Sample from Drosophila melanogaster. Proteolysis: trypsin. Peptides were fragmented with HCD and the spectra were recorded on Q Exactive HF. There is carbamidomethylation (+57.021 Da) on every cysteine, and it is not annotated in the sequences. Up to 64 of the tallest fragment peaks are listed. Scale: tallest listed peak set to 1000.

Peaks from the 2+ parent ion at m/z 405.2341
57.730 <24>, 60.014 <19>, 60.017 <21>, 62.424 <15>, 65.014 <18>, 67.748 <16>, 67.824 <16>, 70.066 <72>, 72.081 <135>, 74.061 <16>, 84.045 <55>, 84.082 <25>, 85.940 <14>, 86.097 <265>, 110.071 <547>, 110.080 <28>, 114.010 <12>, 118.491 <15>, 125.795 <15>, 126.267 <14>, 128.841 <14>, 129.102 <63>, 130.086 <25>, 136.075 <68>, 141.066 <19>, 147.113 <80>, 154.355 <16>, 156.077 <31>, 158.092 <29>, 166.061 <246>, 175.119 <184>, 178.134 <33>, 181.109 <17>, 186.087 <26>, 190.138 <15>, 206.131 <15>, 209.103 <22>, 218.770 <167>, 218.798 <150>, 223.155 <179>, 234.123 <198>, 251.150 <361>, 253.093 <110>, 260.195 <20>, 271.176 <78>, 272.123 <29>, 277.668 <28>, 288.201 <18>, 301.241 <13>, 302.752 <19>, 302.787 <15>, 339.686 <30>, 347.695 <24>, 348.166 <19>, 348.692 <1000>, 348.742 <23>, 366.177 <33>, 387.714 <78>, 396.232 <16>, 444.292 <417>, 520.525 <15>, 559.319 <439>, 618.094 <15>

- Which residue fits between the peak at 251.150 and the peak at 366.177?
  The gap comes to 115.027. The residue that fits is aspartate (D), residue mass 115.027.

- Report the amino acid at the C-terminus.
  R = arginine.

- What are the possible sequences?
  LHDGVLR
Reliability: 95%

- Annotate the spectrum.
  imm. V at 72.081 | imm. L/I at 86.097 | imm. H at 110.071 | y1-NH3 at 158.092 | y1 at 175.119 | a2 at 223.155 | b2 at 251.150 | internal-HD at 253.093 | y2-NH3 at 271.176 | internal-DGV at 272.123 | y2 at 288.201 | y6-H2O++ at 339.686 | b3-H2O at 348.166 | y6++ at 348.692 | b3 at 366.177 | prec-H2O++ at 396.232 | y4 at 444.292 | y5 at 559.319